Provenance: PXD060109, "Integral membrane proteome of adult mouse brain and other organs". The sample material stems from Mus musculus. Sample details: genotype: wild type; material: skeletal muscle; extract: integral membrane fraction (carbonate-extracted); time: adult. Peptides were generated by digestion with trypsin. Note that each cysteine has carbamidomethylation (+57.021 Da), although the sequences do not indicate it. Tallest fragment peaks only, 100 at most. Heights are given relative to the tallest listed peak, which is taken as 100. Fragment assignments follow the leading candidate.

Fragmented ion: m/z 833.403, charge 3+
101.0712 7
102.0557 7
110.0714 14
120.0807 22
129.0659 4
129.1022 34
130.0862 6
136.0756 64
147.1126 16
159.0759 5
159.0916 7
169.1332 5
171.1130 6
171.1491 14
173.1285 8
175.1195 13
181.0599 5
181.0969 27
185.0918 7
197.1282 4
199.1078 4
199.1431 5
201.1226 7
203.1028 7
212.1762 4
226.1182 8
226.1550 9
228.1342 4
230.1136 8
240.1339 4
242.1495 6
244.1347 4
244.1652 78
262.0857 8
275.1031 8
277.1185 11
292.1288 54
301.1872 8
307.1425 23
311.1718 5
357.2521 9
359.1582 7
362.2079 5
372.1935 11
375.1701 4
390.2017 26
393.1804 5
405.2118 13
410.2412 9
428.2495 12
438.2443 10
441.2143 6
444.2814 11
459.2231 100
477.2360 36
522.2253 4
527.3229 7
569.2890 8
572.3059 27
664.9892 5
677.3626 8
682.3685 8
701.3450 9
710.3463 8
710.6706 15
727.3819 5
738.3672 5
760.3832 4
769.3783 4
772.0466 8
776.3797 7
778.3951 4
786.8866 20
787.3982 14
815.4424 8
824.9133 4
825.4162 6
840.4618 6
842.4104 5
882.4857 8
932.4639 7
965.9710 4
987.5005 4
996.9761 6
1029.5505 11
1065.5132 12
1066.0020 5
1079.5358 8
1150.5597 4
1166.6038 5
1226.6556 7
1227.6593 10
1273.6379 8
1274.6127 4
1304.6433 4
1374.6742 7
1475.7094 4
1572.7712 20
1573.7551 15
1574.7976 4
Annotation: 147.1126: y1+ +K | 244.1652: y2+ +P | 301.1872: y3+ +G | 438.2443: y4+ +H | 569.2890: y5+ +M | 682.3685: y6+ +L | 882.4857: y8+ +TV | 1029.5505: y9+ +F | 1273.6379: y11+ +S[+27.9949]E | 1374.6742: y12+ +T | 1475.7094: y13+ +T | 738.3672: y13++ | 1572.7712: y14+ +P | 786.8866: y14++ | 965.9710: y18++ | 292.1288: b2+ +YQ | 405.2118: b3+ +L | 129.1022: y1-H2O+ | 130.0862: y1-NH3+ | 226.1550: y2-H2O+ | 842.4104: y15-H2O++ | 275.1031: b2-NH3+ | 230.1136: TGA internal | 359.1582: TGAE internal | 477.2360: EFTV internal | 101.0712: Q immonium | 102.0557: E immonium | 110.0714: H immonium | 120.0807: F immonium | 136.0756: Y immonium
Suggested sequence: YQLYTGAEPTTS[+27.9949]EFTVLMHGPK, 80%; YQLYTGAEPTT[+27.9949]SEFTVLMHGPK, 5%
Same sequence; the site is what is uncertain.
Protein match: Sarcalumenin (Srl, Q7TQ48)
Measured neutral mass: 2497.187 Da